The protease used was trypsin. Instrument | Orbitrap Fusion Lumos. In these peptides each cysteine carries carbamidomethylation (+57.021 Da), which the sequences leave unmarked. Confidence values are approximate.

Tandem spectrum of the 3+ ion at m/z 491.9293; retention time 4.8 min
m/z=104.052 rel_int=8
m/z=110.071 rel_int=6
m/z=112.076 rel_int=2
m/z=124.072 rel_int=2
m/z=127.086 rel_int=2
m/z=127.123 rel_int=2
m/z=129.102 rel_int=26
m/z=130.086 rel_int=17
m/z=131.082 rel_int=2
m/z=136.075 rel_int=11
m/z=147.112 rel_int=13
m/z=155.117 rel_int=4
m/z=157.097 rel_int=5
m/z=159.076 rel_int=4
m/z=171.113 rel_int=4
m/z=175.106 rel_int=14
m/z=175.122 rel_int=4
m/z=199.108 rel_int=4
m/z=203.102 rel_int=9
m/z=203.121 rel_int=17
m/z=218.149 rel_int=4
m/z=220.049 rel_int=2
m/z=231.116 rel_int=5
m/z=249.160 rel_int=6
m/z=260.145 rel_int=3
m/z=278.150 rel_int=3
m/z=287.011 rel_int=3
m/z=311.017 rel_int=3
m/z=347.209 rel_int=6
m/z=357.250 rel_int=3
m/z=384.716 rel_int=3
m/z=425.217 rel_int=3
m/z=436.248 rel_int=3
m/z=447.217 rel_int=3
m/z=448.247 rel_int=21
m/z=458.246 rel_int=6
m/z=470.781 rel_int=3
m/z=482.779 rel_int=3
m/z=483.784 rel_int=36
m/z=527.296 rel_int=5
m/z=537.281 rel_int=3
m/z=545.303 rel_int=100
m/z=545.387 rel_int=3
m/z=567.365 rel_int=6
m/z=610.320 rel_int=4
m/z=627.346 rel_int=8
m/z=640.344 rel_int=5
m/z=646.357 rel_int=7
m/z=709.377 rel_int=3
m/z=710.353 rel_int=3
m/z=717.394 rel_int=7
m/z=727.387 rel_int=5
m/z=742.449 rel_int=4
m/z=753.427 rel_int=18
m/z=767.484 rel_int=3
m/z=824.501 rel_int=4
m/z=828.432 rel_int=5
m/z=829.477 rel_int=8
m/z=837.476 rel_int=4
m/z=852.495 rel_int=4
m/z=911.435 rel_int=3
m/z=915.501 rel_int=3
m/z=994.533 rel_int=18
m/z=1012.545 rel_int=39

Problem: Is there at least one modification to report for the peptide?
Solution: Modifications to report: none.

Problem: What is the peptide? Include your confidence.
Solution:
1. TTMKPPTATPTTAR	99%

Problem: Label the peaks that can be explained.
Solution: 104.052 is imm(M), 171.113 is int(PT-CO), 175.106 is a2, 175.122 is y1, 199.108 is int(PT), 203.102 is b2, 260.145 is int(MK), 347.209 is y3, 448.247 is y4, 458.246 is y9²⁺, 527.296 is y5-H2O, 545.303 is y5, 627.346 is y12-H2O²⁺, 646.357 is y6, 717.394 is y7, 828.432 is b8, 915.501 is y9, 994.533 is y10-H2O, 1012.545 is y10

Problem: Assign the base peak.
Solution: The peak at m/z 545.303 is the ion y5, which here means the last 5 residues (PTTAR), charge 1+.

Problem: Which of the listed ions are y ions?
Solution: y1, y3, y4, y5, y6, y7, y9 and y10.

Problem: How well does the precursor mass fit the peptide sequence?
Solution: +0.2 ppm, based on a calculated m/z of 491.9292.

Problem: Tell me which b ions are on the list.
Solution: b2 and b8.